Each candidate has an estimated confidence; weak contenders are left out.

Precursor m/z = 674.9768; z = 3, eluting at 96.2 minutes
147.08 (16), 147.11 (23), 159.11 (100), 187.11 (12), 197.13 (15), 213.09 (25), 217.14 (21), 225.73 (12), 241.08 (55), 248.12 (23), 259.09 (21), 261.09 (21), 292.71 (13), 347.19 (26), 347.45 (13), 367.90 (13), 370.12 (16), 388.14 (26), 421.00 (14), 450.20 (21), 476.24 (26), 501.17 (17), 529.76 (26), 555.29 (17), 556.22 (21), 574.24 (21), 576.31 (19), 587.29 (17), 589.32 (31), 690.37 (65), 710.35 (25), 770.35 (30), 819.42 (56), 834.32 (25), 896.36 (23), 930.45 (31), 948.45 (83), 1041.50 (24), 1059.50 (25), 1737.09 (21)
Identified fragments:
m/z 147.11: y1 +K
m/z 347.19: y3 +AE
m/z 476.24: y4 +E
m/z 589.32: y5 +L
m/z 690.37: y6 +T
m/z 819.42: y7 +E
m/z 948.45: y8 +E
m/z 187.11: b2 +SV
m/z 574.24: b5 +EEE
m/z 834.32: b7 +ME
m/z 930.45: y8-18
m/z 1059.50: y9-17
m/z 529.76: y9-18(2+)
m/z 556.22: b5-18
m/z 159.11: a2
m/z 241.08: int. EE-18
m/z 259.09: int. EE
m/z 261.09: int. EM
m/z 370.12: int. EEE-18
m/z 388.14: int. EEE
Best hit: SVEEEMELQEETLEAEK 0.99
Precursor mass error: +4.9 ppm; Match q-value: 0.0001; Organism: Mus musculus; Neutral mass: 2021.909 Da

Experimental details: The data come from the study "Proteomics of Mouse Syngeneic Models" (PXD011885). The biological source of the sample is Mus musculus. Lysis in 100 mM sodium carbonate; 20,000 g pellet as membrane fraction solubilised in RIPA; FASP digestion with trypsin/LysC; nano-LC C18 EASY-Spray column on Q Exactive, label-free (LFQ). Sample details: strain: F9; tumor type: teratocarcinoma; extract: membrane-enriched fraction. Enzymatic digestion was performed using trypsin. Setup: Q Exactive, HCD.